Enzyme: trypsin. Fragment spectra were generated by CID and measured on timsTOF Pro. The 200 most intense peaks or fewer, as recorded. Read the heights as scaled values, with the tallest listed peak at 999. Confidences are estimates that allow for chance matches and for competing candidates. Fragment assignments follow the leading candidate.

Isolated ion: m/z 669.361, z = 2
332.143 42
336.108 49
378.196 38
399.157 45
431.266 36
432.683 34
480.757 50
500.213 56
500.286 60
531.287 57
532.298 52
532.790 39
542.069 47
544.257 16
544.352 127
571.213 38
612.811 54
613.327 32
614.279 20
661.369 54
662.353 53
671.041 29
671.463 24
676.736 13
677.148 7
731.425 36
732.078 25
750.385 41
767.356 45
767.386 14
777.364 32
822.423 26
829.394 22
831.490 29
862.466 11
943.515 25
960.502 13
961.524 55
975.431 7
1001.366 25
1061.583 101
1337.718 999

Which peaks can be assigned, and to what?
431.266 y4, 544.352 y5 +L, 831.490 y7 +TW, 960.502 y8 +E, 480.757 y8^2, 1061.583 y9 +T, 531.287 y9^2, 612.811 y10^2 +Y, 378.196 b3 +IYT, 943.515 y8-NH3, 1337.718 p

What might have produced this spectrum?
IYTETWLAKGR, almost certain, 99%

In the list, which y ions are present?
y4, y5, y7, y8, y9 and y10.

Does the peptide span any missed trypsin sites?
The chain stayed uncut after K9, which makes 1.